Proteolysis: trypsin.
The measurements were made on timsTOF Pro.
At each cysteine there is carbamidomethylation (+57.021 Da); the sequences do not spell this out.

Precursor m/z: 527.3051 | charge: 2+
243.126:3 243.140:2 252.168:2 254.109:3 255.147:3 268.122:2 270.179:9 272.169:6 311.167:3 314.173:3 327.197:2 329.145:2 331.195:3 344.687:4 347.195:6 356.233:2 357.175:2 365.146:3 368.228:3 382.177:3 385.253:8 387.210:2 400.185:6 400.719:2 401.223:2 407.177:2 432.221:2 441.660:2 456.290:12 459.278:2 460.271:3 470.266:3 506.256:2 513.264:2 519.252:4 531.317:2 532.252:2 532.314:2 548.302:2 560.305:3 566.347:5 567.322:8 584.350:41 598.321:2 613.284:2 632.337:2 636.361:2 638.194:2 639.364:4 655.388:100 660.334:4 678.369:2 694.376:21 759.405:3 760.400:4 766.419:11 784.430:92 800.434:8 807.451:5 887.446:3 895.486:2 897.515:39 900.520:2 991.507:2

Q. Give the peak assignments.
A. 272.169 y2+; 385.253 y3+; 456.290 y4+; 584.350 y5+; 655.388 y6+; 784.430 y7+; 897.515 y8+; 270.179 b3+; 470.266 b5+; 598.321 b6+; 255.147 y2-NH3+; 368.228 y3-NH3+; 567.322 y5-NH3+; 766.419 y7-H2O+; 252.168 b3-H2O+; 314.173 internal-IEA; 329.145 internal-EAQ; 400.185 internal-EAQA

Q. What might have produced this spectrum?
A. GVIEAQALPR (confidence 99%)

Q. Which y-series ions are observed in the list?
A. y2, y3, y4, y5, y6, y7 and y8.